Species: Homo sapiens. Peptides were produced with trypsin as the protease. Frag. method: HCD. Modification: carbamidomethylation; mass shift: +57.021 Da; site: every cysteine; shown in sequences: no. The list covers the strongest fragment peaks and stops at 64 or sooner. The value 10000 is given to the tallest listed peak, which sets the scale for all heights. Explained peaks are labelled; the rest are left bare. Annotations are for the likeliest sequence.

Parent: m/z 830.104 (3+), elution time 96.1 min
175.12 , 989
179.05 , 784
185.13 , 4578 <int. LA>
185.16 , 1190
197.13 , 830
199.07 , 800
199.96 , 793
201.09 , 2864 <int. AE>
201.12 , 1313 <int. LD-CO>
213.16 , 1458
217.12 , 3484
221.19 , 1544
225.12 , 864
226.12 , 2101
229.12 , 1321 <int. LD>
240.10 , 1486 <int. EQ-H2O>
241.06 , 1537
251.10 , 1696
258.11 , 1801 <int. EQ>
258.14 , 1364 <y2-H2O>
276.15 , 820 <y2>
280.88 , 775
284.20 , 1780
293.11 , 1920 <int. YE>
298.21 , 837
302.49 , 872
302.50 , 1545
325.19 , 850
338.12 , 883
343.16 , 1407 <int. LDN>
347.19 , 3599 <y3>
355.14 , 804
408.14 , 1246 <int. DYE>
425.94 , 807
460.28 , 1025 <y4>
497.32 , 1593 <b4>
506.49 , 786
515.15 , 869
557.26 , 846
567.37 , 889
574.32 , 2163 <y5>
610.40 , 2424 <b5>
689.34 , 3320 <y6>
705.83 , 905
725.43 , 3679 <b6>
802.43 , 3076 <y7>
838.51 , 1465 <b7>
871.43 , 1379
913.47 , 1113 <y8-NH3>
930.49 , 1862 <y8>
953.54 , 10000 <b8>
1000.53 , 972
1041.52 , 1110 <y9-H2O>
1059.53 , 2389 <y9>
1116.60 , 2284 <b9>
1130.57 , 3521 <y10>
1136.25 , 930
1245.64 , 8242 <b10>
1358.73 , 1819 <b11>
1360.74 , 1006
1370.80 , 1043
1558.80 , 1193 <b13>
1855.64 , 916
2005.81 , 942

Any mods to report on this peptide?
Nope.

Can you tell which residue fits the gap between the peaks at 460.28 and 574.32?
The distance between the peaks is 114.04, which fits the residue mass of asparagine (N), 114.04.

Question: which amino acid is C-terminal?
The residue is lysine (K).

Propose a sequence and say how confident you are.
RLNLLDLDYELAEQLDNIAEK
P(correct): 99%
Other candidates: none

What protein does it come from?
Collagen alpha-3(VI) chain (COL6A3, P12111), residues 2007 to 2027.